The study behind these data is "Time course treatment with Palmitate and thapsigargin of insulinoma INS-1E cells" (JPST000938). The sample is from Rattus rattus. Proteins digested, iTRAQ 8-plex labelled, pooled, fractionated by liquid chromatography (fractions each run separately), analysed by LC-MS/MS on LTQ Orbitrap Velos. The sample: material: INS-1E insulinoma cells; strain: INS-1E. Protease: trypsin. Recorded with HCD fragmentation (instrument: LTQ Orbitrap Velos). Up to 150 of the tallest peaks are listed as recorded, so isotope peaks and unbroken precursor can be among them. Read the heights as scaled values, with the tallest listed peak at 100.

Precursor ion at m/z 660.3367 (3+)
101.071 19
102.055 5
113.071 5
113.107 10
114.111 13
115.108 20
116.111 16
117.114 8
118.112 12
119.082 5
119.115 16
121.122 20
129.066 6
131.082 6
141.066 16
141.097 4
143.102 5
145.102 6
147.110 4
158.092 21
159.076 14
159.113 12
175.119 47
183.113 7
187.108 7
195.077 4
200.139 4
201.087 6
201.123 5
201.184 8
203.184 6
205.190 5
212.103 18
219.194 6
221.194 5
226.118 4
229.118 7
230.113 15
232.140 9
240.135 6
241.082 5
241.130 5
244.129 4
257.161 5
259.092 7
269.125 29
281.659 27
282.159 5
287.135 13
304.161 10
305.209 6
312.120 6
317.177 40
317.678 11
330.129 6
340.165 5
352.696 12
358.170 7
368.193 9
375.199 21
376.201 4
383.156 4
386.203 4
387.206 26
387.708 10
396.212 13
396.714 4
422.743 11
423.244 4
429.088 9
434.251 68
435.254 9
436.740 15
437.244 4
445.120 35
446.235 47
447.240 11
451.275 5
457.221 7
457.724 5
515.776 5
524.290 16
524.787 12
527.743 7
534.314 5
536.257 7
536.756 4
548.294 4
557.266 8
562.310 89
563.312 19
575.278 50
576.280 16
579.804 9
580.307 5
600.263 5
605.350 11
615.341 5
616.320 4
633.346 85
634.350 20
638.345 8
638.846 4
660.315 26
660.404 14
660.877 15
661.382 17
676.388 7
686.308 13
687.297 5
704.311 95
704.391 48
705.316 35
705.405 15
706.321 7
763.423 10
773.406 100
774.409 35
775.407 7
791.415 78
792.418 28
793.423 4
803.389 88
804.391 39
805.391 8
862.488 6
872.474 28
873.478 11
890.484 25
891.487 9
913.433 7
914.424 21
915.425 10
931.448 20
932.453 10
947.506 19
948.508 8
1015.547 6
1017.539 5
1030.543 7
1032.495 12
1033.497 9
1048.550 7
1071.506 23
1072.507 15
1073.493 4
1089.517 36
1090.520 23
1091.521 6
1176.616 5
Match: [+304.2054]-EQAASVGTQVEEAAER
Confidence: almost certain, 99%
Modifications: an iTRAQ 8-plex tag on the N-terminus | Molecular formula: C74[13C]7H135N24[15N]O32 | Calculated mass: 1977.9910 Da | Error: -1.4 ppm | Matched intensity: 71% | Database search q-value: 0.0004 | Observed mass: 1977.988 Da | Residues the ladder does not order: none
Assigned peaks:
ion	m/z
imm(Q)	101.071
imm(E)	102.055
reporter ion	113.107
reporter ion	114.111
reporter ion	115.108
reporter ion	116.111
reporter ion	117.114
reporter ion	118.112
reporter ion	119.115
reporter ion	121.122
AS-CO internal	131.082
AS-H2O internal	141.066
y1-NH3	158.092
AS internal	159.076
SV-CO internal	159.113
y1	175.119
SV internal	187.108
EA internal	201.087
VE-CO internal	201.123
TQ-H2O internal	212.103
SVG-H2O internal	226.118
VE internal	229.118
TQ internal	230.113
EE-H2O internal	241.082
SVG internal	244.129
EE internal	259.092
y2-NH3	287.135
y2	304.161
cleaved tag	305.209
EEA-H2O internal	312.120
EEA internal	330.129
y3-NH3	358.170
y3	375.199
y3 13C	376.201
VGTQ internal	386.203
b1	434.251
b1 13C	435.254
y4	446.235
y4 13C	447.240
y8-H2O²⁺	457.221
y8-H2O²⁺ 13C	457.724
a2	534.314
y10-H2O²⁺	536.257
y10-H2O²⁺ 13C	536.756
y5-H2O	557.266
b2	562.310
b2 13C	563.312
y5	575.278
y5 13C	576.280
a3	605.350
b3-H2O	615.341
b3-NH3	616.320
b3	633.346
b3 13C	634.350
a4	676.388
y6-H2O	686.308
y6-NH3	687.297
y6	704.311
b4	704.391
y6 13C	705.316
b4 13C	705.405
y6 13C2	706.321
a5	763.423
b5	791.415
b5 13C	792.418
b5 13C2	793.423
y7	803.389
y7 13C	804.391
y7 13C2	805.391
a6	862.488
b6-H2O	872.474
b6-H2O 13C	873.478
b6	890.484
b6 13C	891.487
y8-H2O	913.433
y8-NH3	914.424
y8-NH3 13C	915.425
y8	931.448
y8 13C	932.453
b7	947.506
b7 13C	948.508
b8-H2O	1030.543
y9	1032.495
y9 13C	1033.497
b8	1048.550
y10-H2O	1071.506
y10-H2O 13C	1072.507
y10-H2O 13C2	1073.493
y10	1089.517
y10 13C	1090.520
y10 13C2	1091.521
b9	1176.616